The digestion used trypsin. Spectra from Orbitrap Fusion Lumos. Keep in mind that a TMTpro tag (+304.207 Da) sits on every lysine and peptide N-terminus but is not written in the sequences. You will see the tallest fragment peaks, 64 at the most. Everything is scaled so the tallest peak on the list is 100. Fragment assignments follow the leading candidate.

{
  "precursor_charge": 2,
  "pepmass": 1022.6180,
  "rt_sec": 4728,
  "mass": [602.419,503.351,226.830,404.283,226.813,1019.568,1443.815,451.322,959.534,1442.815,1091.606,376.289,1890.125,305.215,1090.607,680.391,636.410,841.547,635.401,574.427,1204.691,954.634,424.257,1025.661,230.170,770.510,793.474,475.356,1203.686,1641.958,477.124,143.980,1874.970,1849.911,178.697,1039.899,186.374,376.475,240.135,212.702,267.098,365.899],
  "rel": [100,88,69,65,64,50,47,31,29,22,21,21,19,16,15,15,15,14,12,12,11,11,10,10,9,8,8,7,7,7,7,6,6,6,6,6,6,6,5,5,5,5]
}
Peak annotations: 451.322 [y1], 680.391 [y3], 793.474 [y4], 1019.568 [y6], 1090.607 [y7], 1203.686 [y8], 1442.815 [y11], 404.283 [b1], 503.351 [b2], 602.419 [b3], 770.510 [b5], 841.547 [b6], 954.634 [b7], 1025.661 [b8], 376.289 [a1], 475.356 [a2], 574.427 [a3], 240.135 [PAA internal], 424.257 [PAAIA internal], 305.215 [whole tag], 1091.606 [y7 13C]
Suggested sequence: VVVPAAIAPEINDK
P(correct): 99%
Modified residues: only the fixed ones
Calculated mass: 2043.2225 Da
Share of listed intensity explained: 61%
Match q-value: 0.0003
Precursor neutral mass: 2043.221 Da